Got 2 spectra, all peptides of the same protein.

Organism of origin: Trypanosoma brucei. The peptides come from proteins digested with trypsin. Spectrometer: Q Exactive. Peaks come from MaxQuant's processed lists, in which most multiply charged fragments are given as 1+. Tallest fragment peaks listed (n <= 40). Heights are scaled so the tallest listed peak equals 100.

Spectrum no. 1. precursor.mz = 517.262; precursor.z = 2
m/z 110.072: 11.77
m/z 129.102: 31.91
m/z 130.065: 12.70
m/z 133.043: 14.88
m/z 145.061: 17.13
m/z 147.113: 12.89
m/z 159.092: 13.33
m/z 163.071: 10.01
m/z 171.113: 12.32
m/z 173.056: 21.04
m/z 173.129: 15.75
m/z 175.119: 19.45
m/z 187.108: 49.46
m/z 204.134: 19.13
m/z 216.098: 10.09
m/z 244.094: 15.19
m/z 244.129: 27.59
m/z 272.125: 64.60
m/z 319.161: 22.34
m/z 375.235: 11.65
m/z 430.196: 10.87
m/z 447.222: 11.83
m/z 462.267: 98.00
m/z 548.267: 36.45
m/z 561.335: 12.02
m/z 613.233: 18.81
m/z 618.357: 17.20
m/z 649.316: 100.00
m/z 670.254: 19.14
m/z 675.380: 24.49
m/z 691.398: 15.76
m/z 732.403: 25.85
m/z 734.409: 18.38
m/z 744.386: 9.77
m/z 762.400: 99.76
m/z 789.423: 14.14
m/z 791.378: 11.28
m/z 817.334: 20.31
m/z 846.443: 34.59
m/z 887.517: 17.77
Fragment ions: 147.113: y1, 204.134: y2, 319.161: y3, 447.222: y4, 548.267: y5, 649.316: y6, 762.400: y7, 173.056: b2, 272.125: b3, 129.102: y1-H2O, 187.108: y2-NH3, 430.196: y4-NH3, 744.386: y7-H2O, 145.061: a2, 244.129: a3, 216.098: QD-CO internal, 244.094: QD internal
Ranking: {"DGVITTQDGK": 0.99}

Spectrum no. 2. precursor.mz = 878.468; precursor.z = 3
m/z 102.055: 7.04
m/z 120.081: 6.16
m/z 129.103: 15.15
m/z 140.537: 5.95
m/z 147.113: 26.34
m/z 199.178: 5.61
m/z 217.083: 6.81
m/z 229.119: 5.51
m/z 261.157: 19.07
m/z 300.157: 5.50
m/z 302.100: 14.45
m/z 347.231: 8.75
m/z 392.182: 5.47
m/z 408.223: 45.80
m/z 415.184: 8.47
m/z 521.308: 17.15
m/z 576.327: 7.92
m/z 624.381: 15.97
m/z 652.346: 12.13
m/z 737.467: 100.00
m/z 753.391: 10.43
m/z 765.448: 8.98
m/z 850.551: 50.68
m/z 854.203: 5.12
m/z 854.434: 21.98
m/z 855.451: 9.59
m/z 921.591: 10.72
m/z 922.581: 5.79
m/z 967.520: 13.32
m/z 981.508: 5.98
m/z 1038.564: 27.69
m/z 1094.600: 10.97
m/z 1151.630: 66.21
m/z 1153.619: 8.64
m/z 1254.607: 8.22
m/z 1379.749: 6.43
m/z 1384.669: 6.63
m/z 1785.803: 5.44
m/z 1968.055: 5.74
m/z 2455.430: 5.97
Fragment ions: 147.113: y1, 261.157: y2, 408.223: y3, 521.308: y4, 652.346: y5, 753.391: y6, 854.434: y7, 967.520: y8, 1038.564: y9, 624.381: b6, 737.467: b7, 850.551: b8, 921.591: b9, 1151.630: b11, 576.327: b11++, 1379.749: b13, 129.103: y1-H2O, 217.083: ES internal, 229.119: VE internal, 300.157: IAD internal, 302.100: ADD internal, 415.184: IADD internal, 102.055: immonium E, 120.081: immonium F
Ranking: {"SGRPLLIIADDVESEALTTMIFNK": 0.99}

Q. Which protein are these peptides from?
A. Chaperonin HSP60, mitochondrial (HSP60, Q37683).

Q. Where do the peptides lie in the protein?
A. DGVITTQDGK (179-188), SGRPLLIIADDVESEALTTMIFNK (250-273).

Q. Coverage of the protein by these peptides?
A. 34 of its 562 residues (6%).